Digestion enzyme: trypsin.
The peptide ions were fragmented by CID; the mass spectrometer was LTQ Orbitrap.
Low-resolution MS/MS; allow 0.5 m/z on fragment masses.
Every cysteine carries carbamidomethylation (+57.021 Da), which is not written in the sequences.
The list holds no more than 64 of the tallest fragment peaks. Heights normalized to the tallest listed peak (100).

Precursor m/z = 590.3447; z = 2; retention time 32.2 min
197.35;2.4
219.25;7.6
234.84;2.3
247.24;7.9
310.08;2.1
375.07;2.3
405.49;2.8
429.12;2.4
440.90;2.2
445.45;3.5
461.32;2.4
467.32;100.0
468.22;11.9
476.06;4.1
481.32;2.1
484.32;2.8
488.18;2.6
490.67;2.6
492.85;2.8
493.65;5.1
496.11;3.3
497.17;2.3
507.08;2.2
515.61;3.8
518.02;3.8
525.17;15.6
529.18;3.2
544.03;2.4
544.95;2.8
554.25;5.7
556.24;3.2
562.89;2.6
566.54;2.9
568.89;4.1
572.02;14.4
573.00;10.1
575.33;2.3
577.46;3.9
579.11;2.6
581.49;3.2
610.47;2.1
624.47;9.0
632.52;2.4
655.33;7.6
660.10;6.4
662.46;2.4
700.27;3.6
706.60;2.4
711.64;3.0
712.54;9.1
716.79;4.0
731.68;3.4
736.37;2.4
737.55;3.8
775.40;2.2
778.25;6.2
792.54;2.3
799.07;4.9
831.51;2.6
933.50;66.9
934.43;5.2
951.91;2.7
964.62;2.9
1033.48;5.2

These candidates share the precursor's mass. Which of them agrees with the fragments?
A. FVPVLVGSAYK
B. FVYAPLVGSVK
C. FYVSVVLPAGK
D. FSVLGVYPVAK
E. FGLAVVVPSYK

Result: A, FVPVLVGSAYK. b and y ions matched: 13 for A, 6 for B, 2 for C, 3 for D and 3 for E.

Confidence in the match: 99%
Assignments:
219.25  a2
247.24  b2
310.08  y2
467.32  y9^2
525.17  y5
556.24  b5
624.47  y6
655.33  b6
712.54  b7
933.50  y9
934.43  y9+i
1033.48  b10